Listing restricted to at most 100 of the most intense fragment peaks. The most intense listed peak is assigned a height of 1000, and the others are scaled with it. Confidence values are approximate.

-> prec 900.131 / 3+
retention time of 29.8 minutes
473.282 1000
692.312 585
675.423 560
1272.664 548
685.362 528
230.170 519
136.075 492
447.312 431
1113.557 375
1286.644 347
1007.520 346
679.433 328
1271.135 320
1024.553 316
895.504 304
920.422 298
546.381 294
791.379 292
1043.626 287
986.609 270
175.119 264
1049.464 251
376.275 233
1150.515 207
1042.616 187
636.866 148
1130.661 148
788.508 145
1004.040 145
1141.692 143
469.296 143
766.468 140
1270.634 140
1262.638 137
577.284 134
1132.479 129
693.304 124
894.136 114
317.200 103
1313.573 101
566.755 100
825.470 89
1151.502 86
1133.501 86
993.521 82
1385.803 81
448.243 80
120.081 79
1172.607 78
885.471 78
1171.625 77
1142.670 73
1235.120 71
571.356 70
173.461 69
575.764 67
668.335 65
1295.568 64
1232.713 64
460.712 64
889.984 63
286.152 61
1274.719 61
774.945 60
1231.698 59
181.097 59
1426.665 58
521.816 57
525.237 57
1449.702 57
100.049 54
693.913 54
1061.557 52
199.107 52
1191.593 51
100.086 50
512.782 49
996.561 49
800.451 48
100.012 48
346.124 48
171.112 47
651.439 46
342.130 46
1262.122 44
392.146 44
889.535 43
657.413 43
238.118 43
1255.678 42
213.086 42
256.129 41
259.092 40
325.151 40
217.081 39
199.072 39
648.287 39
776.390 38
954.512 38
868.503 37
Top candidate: (tmt)-SMEDVEETYIMVK(tmt)PDGIQR (confidence 99%)
Modified residues: a TMT 6/10/11-plex tag on the N-terminus and a TMT 6/10/11-plex tag on K13; Formula: C111[13C]8H194N26[15N]2O38S2; Measured neutral mass: 2697.371 Da; Cleavage: one end was not made by the enzyme; Stretches of unproven order: P14-D15, G16-Q18
Peak labels: 136.075 Y immonium | 171.112 int(GI) | 175.119 y_1 | 213.086 int(PD) | 230.170 cleaved tag | 259.092 int(EE) | 286.152 y_2-NH3 | 317.200 b_1 | 448.243 b_2 | 473.282 y_4 | 521.816 y_7^2 | 571.356 y_8^2 | 577.284 b_3 | 636.866 y_9^2 | 668.335 y_6-NH3 | 685.362 y_6 | 692.312 b_4 | 774.945 y_11^2 | 791.379 b_5 | 825.470 y_12^2 | 889.984 y_13^2 | 894.136 parent-H2O^3 | 920.422 b_6 | 954.512 y_14^2 | 1004.040 y_15^2 | 1007.520 b_13^2 | 1042.616 y_7 | 1049.464 b_7 | 1061.557 y_16^2 | 1113.557 b_15^2 | 1141.692 y_8 | 1150.515 b_8 | 1191.593 y_18^2 | 1262.638 b_18^2 | 1295.568 b_9-H2O | 1313.573 b_9 | 1385.803 y_10 | 1426.665 b_10

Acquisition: The sample originates from Arabidopsis thaliana. Experimental condition: material: seedling. For digestion, trypsin was used. Mass spectrometer Q Exactive, fragmentation HCD.